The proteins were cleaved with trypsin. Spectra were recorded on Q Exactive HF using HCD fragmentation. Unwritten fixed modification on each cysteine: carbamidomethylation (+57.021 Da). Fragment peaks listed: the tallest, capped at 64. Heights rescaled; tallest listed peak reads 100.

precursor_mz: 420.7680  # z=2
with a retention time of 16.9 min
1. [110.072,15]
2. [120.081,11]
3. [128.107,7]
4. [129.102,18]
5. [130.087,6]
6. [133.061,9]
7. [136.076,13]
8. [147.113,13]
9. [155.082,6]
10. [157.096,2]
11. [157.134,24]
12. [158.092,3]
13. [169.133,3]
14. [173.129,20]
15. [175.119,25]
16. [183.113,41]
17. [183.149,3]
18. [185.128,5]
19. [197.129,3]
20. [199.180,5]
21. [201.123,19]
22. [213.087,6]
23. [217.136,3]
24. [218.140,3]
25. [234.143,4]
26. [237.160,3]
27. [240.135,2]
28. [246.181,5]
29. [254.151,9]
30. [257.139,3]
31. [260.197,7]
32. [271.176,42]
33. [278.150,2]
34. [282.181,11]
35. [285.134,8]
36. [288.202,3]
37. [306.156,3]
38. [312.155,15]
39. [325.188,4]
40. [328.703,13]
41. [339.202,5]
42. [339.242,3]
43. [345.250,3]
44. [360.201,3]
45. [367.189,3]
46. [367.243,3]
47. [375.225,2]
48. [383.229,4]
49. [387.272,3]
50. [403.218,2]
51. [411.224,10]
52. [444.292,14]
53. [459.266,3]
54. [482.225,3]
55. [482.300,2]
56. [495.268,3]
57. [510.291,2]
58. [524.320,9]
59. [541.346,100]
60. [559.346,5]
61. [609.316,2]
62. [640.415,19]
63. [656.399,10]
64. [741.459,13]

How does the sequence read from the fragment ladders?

At charge 2+, a precursor m/z of 420.7680 gives a neutral mass of 839.521 Da.

y series (read from the C-terminus; start 19.018, water plus a proton):
y1 175.119: +156.101 = R
y2 288.202: +113.083 = L/I
y3 387.272: +99.070 = V
y4 444.292: +57.020 = G
y5 541.346: +97.054 = P
y6 640.415: +99.069 = V
y7 741.459: +101.044 = T
Subtract the last y ion from the whole peptide (MH+): 99.07 = V

Matched peptide: VTVPGVIR. Calculated mass: 839.523 Da. The ladders do not distinguish L from I.

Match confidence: 0.99
Fragment assignments:
129.10 → internal GV-CO
155.08 → internal PG
157.10 → internal GV
158.09 → y1-NH3
169.13 → internal VP-CO
173.13 → a2
175.12 → y1
183.11 → b2-H2O
197.13 → internal VP
201.12 → b2
254.15 → internal VPG
271.18 → y5++
282.18 → b3-H2O
288.20 → y2
387.27 → y3
444.29 → y4
524.32 → y5-NH3
541.35 → y5
640.42 → y6
741.46 → y7